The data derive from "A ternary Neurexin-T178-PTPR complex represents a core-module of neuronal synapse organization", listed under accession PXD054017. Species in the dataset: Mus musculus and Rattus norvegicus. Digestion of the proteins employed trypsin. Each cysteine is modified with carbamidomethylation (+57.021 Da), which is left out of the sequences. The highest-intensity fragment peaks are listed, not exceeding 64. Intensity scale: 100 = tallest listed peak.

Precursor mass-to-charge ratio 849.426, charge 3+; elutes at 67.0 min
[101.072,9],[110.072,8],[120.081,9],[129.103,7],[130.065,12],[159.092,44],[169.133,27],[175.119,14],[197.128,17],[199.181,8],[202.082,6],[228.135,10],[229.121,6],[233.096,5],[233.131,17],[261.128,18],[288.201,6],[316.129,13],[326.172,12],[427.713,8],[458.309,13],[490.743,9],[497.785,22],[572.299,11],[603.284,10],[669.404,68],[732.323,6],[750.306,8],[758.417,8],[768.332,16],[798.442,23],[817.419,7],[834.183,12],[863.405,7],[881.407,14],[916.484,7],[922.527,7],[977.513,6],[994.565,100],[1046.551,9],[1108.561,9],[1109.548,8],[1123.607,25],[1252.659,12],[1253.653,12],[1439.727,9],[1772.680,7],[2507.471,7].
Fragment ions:
175.119,y1 +R
288.201,y2 +I
458.309,y4 +GL
669.404,y6 +PN
798.442,y7 +E
994.565,y9 +PV
497.785,y9^2
1123.607,y10 +E
1252.659,y11 +E
261.128,b2 +M[Oxidation]L
768.332,b7
881.407,b8 +I
197.128,b2-CH4SO
603.284,b6-H2O
750.306,b7-H2O
863.405,b8-H2O
916.484,b9-CH4SO
233.131,a2
228.135,int. VQ
316.129,int. WE
326.172,int. EPV
101.072,immonium Q
159.092,immonium W
1253.653,y11+i
Possible peptides:
1) M[Oxidation]LSATTM[Oxidation]IVQWEEPVEPNGLIR - very strong
Modifications: oxidation on M1 and oxidation on M7 | Formula: C111H180N28O36S2 | Bond coverage: 11 of 21 | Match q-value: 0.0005 | Neutral mass: 2545.256 Da | Residues the ladder does not order: M1-L2, S3-M7, V9-W11, P14-V15, P17-N18, G19-L20